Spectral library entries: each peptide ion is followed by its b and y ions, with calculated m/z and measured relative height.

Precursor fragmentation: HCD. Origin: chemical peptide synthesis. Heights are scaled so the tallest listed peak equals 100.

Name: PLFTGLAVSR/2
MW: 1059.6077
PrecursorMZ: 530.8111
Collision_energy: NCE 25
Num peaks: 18
175.119 2 y(1)
211.144 57 b(2)
262.151 4 y(2)
358.213 21 b(3)
361.219 4 y(3)
425.743 3 y(8)²⁺
432.257 11 y(4)
459.260 10 b(4)
482.285 1 y(9)²⁺
516.282 2 b(5)
545.341 7 y(5)
602.362 31 y(6)
629.366 4 b(6)
700.403 3 b(7)
703.410 42 y(7)
799.471 2 b(8)
850.478 100 y(8)
963.562 16 y(9)

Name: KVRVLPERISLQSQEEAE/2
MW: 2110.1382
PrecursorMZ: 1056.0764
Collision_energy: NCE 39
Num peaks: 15
148.060 34 y(1)
219.098 32 y(2)
228.171 22 b(2)
384.272 100 b(3)
483.340 29 b(4)
596.424 61 b(5)
646.414 15 b(11)²⁺
710.443 21 b(12)²⁺
753.959 35 b(13)²⁺
817.989 18 b(14)²⁺
822.520 56 b(7)
882.510 77 b(15)²⁺
942.495 14 y(16)²⁺
947.031 58 b(16)²⁺
1515.729 24 y(13)

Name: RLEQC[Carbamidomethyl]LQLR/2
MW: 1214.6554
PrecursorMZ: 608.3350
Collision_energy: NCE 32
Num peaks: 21
175.119 100 y(1)
264.150 2 b(4)²⁺
270.192 8 b(2)
288.203 10 y(2)
344.166 13 b(5)²⁺
399.235 46 b(3)
400.708 8 b(6)²⁺
409.221 3 y(6)²⁺
416.262 7 y(3)
464.737 5 b(7)²⁺
521.279 3 b(8)²⁺
527.294 13 b(4)
529.346 8 y(4)
687.324 29 b(5)
689.376 11 y(5)
800.408 38 b(6)
817.435 42 y(6)
928.467 56 b(7)
946.477 27 y(7)
1041.551 34 b(8)
1059.562 43 y(8)

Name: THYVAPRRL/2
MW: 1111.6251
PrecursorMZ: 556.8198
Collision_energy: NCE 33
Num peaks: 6
239.114 100 b(2)
402.177 33 b(3)
491.272 21 b(8)²⁺
506.296 25 y(8)²⁺
711.462 24 y(6)
874.526 45 y(7)

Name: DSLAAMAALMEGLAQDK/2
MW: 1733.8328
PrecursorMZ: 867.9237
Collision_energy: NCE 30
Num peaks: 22
147.113 36 y(1)
262.140 39 y(2)
316.150 45 b(3)
387.187 40 b(4)
390.198 38 y(3)
458.225 42 b(5)
461.235 66 y(4)
574.320 32 y(5)
589.265 25 b(6)
631.341 85 y(6)
660.302 27 b(7)
731.339 32 b(8)
760.384 57 y(7)
844.423 20 b(9)
891.424 89 y(8)
1004.508 84 y(9)
1075.545 100 y(10)
1146.582 93 y(11)
1161.528 10 b(12)
1277.623 83 y(12)
1348.660 44 y(13)
1419.697 21 y(14)

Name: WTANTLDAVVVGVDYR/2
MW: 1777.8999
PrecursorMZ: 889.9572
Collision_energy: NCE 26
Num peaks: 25
175.119 5 y(1)
288.134 26 b(2)
338.182 49 y(2)
359.171 5 b(3)
453.209 27 y(3)
473.214 14 b(4)
552.278 9 y(4)
574.262 13 b(5)
609.299 91 y(5)
687.346 11 b(6)
708.367 66 y(6)
802.373 11 b(7)
807.436 97 y(7)
873.410 7 b(8)
906.504 52 y(8)
972.479 12 b(9)
977.541 48 y(9)
1071.547 8 b(10)
1092.568 100 y(10)
1170.615 6 b(11)
1205.652 54 y(11)
1306.700 28 y(12)
1420.743 22 y(13)
1491.780 21 y(14)
1592.828 3 y(15)